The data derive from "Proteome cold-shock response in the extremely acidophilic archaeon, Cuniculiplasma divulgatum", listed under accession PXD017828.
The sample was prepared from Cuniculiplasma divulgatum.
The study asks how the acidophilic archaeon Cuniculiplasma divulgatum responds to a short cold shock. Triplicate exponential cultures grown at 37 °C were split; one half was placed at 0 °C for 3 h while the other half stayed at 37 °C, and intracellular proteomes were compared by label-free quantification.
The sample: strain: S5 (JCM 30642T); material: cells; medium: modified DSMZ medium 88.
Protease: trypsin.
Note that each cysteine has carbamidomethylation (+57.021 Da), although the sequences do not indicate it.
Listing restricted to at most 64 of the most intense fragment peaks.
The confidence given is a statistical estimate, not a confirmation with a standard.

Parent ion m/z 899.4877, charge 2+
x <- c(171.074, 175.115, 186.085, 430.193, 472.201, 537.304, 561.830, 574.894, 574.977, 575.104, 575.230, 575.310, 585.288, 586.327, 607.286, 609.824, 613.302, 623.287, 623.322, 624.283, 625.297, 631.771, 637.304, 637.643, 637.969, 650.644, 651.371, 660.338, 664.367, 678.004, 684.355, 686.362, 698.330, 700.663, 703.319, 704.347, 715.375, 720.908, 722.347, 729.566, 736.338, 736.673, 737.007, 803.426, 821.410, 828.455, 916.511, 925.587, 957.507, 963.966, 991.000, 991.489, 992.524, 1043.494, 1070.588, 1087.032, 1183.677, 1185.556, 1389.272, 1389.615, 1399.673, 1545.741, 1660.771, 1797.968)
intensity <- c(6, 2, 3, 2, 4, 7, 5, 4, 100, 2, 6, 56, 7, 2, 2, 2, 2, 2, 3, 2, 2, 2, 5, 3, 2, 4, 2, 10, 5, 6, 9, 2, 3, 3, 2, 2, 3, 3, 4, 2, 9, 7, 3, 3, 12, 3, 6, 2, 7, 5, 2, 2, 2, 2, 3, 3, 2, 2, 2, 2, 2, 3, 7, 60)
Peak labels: 586.33 [y5]; 715.38 [y6]; 720.91 [y13 2+]; 828.46 [y7]; 957.51 [y8]; 1070.59 [y9]; 1183.68 [y10]; 1797.97 [parent]
Possible identities:
1. TQQASVLIEIEGERPK, 90%
PTMs: none
Chemical formula: C77H132N22O27
Calculated monoisotopic mass: 1796.9632 Da
Bond coverage: 7 of 15
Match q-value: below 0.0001
Organism: Cuniculiplasma divulgatum
Measured neutral mass: 1796.961 Da
Residues the ladder does not order: T1-Q3, A4-V6, G12-K16